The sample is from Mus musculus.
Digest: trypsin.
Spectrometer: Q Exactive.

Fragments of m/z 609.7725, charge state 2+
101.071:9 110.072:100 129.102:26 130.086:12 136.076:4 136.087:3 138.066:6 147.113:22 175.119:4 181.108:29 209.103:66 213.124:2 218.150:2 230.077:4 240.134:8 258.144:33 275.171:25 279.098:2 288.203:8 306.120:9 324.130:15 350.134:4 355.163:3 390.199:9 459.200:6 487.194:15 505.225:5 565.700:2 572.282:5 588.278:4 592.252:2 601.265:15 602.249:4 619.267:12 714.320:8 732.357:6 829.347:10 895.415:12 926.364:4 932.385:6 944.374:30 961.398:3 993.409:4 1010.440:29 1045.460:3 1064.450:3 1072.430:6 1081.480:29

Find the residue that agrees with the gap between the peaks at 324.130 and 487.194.
Taking the difference yields 163.064, in agreement with tyrosine (Y), residue mass 163.063.

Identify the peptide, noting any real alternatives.
HADYLNDDQK
Match confidence: firm

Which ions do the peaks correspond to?
| m/z | ion |
|---|---|
| 101.071 | imm(Q) |
| 110.072 | imm(H) |
| 129.102 | y1-H2O |
| 130.086 | y1-NH3 |
| 136.076 | imm(Y) |
| 147.113 | y1 |
| 181.108 | a2 |
| 209.103 | b2 |
| 230.077 | internal ND |
| 258.144 | y2-NH3 |
| 275.171 | y2 |
| 279.098 | internal DY |
| 306.120 | b3-H2O |
| 324.130 | b3 |
| 350.134 | internal ADY |
| 390.199 | y3 |
| 459.200 | a4 |
| 487.194 | b4 |
| 505.225 | y4 |
| 601.265 | parent-NH3(2+) |
| 619.267 | y5 |
| 714.320 | b6 |
| 732.357 | y6 |
| 829.347 | b7 |
| 895.415 | y7 |
| 926.364 | b8-H2O |
| 944.374 | b8 |
| 993.409 | y8-NH3 |
| 1010.440 | y8 |
| 1064.450 | y9-NH3 |
| 1072.430 | b9 |
| 1081.480 | y9 |

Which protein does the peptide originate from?
Unconventional myosin-Va (Myo5a, Q99104), residues 1517 to 1526.

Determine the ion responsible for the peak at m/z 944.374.
Assignment for m/z 944.374: b8, i.e. the first 8 residues (HADYLNDD), charge 1+.

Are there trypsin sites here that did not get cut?
No missed cleavages.

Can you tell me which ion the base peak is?
Ion: imm(H). m/z: 110.072. Corresponds to the immonium ion of histidine.